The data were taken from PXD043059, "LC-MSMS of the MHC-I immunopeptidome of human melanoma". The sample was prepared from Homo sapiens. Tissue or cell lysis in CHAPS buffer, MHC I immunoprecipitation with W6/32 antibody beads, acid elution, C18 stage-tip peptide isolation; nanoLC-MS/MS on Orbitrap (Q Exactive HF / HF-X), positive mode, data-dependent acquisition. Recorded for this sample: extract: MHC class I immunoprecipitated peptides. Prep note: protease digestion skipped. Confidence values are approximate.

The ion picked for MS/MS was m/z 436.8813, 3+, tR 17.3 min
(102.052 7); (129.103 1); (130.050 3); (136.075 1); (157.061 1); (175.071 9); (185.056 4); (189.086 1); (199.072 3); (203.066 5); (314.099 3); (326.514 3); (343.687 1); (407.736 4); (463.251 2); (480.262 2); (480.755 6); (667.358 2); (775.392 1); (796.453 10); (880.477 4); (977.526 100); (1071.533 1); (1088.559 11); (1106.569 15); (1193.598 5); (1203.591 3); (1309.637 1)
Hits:
#1 DSEPGRSGGRKY	90%
Calculated monoisotopic mass: 1307.6218 Da
Mass error: +0.2 ppm
Bond coverage: 5 of 11
Source protein: Bromodomain and WD repeat-containing protein 1 (BRWD1, Q9NSI6)
Species: Homo sapiens
Neutral mass: 1307.622 Da
Stretches of unproven order: G5-R6, S7-Y12
Explained peaks: 136.08 = imm. Y, 175.07 = a2, 185.06 = b2-H2O, 203.07 = b2, 314.10 = b3-H2O, 326.51 = y9+++, 480.26 = y9-H2O++, 480.76 = y9-NH3++, 667.36 = y6, 880.48 = y8, 977.53 = y9, 1088.56 = y10-H2O, 1106.57 = y10, 1193.60 = y11